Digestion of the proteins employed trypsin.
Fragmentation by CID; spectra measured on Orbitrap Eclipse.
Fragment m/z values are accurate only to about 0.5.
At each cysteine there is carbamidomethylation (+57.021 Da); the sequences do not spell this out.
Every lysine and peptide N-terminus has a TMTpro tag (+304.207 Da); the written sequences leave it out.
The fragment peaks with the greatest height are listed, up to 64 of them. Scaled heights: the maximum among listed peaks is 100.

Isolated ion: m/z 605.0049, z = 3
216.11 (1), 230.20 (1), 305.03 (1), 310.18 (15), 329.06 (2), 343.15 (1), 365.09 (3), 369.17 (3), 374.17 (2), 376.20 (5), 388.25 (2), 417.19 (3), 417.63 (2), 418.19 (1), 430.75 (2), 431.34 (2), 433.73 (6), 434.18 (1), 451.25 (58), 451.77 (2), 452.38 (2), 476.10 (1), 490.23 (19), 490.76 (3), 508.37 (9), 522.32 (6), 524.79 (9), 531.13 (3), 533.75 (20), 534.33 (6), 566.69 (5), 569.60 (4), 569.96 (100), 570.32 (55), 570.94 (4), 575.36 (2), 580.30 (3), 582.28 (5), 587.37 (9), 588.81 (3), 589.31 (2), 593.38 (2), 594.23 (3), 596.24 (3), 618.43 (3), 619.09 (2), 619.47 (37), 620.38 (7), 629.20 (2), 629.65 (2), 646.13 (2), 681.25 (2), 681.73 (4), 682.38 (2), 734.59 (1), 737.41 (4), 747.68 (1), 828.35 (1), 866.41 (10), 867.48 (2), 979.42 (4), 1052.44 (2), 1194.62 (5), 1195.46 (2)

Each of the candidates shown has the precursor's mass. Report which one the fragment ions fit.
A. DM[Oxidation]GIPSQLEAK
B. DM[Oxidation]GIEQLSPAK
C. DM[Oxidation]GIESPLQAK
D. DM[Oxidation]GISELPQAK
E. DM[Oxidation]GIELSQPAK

(E)

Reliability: 0.99
Annotated peaks:
* 310.18 = y3^2
* 433.73 = b5^2
* 451.25 = y1
* 490.23 = b6^2
* 522.32 = y2
* 524.79 = b7-H2O^2
* 533.75 = b7^2
* 588.81 = b8-H2O^2
* 596.24 = a3
* 619.47 = y3
* 620.38 = y3 iso1
* 737.41 = b4
* 866.41 = b5
* 867.48 = b5 iso1
* 979.42 = b6
* 1194.62 = b8
* 1195.46 = b8 iso1